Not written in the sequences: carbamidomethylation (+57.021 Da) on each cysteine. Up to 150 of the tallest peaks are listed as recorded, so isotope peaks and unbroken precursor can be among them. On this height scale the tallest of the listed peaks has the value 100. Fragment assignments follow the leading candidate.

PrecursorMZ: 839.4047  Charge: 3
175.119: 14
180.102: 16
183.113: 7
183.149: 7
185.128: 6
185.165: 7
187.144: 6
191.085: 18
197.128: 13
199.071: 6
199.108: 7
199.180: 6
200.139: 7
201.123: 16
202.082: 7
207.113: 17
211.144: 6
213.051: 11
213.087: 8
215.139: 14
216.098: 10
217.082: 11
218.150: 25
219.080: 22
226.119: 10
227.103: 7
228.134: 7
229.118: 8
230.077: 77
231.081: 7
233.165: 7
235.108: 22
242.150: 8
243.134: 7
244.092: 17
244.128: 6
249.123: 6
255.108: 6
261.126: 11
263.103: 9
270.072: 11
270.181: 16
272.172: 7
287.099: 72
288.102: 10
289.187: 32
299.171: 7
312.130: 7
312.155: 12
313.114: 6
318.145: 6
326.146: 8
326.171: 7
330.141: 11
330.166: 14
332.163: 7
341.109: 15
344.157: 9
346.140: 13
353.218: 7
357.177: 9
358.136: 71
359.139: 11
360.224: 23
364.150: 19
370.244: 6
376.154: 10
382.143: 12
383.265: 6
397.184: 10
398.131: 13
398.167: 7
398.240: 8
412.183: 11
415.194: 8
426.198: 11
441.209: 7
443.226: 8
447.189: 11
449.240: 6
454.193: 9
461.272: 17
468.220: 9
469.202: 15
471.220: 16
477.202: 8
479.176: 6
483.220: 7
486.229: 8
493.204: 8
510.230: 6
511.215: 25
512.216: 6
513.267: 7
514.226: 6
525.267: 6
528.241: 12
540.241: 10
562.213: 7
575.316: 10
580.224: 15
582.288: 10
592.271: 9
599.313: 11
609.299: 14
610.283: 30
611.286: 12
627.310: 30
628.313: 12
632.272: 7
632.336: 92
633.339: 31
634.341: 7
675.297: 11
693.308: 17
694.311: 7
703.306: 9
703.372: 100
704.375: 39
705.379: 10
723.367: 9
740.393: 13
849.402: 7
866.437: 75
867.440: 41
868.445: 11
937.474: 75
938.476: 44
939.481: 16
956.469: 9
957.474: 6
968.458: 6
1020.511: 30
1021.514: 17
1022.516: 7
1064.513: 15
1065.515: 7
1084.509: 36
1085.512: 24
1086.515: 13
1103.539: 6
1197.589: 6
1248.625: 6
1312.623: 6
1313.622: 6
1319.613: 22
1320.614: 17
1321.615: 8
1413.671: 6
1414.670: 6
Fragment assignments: 185.128 (internal-AL), 187.144 (internal-IT-CO), 191.085 (internal-M[Oxidation]A-CO), 197.128 (internal-IT-H2O), 199.071 (internal-TD-H2O), 200.139 (y2-H2O), 201.123 (y2-NH3), 202.082 (a2), 207.113 (internal-AY-CO), 213.051 (b2-NH3), 215.139 (internal-IT), 216.098 (internal-NT), 217.082 (internal-TD), 218.150 (y2), 219.080 (internal-M[Oxidation]A), 226.119 (internal-TAA-H2O), 229.118 (internal-DI), 230.077 (b2), 231.081 (b2 13C), 235.108 (internal-AY), 242.150 (internal-GAL), 244.092 (internal-DGA), 244.128 (internal-TAA), 249.123 (internal-FT), 261.126 (internal-IM[Oxidation]), 263.103 (internal-DF), 270.072 (b3-NH3), 270.181 (internal-LGV), 287.099 (b3), 288.102 (b3 13C), 289.187 (y3), 299.171 (internal-GALG), 312.155 (internal-ITD-H2O), 330.141 (a4), 330.166 (internal-ITD), 332.163 (internal-IM[Oxidation]A), 341.109 (b4-NH3), 344.157 (internal-AGNT), 346.140 (internal-TDF-H2O), 357.177 (internal-DGAL), 358.136 (b4), 359.139 (b4 13C), 360.224 (y4), 364.150 (internal-TDF), 376.154 (internal-DIM[Oxidation]), 382.143 (internal-M[Oxidation]AY), 383.265 (internal-LGVI), 443.226 (a5), 447.189 (internal-DIM[Oxidation]A), 454.193 (b5-NH3), 461.272 (y5), 471.220 (b5), 477.202 (internal-TDIM[Oxidation]), 479.176 (internal-DFTD), 510.230 (b6-H2O), 511.215 (b6-NH3), 512.216 (b6-NH3 13C), 528.241 (b6), 575.316 (y6), 599.313 (a7), 609.299 (b7-H2O), 610.283 (b7-NH3), 611.286 (b7-NH3 13C), 627.310 (b7), 628.313 (b7 13C), 632.336 (y7), 633.339 (y7 13C), 634.341 (y7 13C2), 703.372 (y8), 704.375 (y8 13C), 705.379 (y8 13C2), 723.367 (b8-NH3), 740.393 (b8), 849.402 (y9-NH3), 866.437 (y9), 867.440 (y9 13C), 868.445 (y9 13C2), 937.474 (y10), 938.476 (y10 13C), 939.481 (y10 13C2), 956.469 (b10), 957.474 (b10 13C), 1020.511 (y11-CH4SO), 1021.514 (y11-CH4SO 13C), 1022.516 (y11-CH4SO 13C2), 1084.509 (y11), 1085.512 (y11 13C), 1086.515 (y11 13C2), 1103.539 (b11), 1197.589 (y12), 1248.625 (y13-CH4SO), 1312.623 (y13), 1313.622 (y13 13C), 1319.613 (b13), 1320.614 (b13 13C), 1321.615 (b13 13C2), 1413.671 (y14), 1414.670 (y14 13C)
Matches:
  NDGALGVITDFTDIM[Oxidation]AYAGNTAAAK - 99%
Modifications: oxidation on M15; Calculated mass: 2515.1901 Da; Intensity explained: 80%; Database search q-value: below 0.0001; Source protein: Major outer membrane protein OmpU (ompU, B6END2); Protein positions: 114-138; Protein's organism: Aliivibrio salmonicida; Observed mass: 2515.192 Da

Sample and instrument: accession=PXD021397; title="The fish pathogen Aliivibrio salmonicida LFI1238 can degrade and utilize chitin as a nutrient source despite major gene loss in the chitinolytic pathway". This one is from Aliivibrio salmonicida LFI1238. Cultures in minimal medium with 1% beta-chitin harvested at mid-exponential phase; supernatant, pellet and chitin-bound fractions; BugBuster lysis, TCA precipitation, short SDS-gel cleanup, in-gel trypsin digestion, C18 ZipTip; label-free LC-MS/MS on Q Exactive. Experimental condition: strain: LFI1238; medium: minimal medium with 1% beta-chitin as sole carbon source; time: mid-exponential phase. Proteolysis: trypsin. Acquired on Q Exactive with HCD.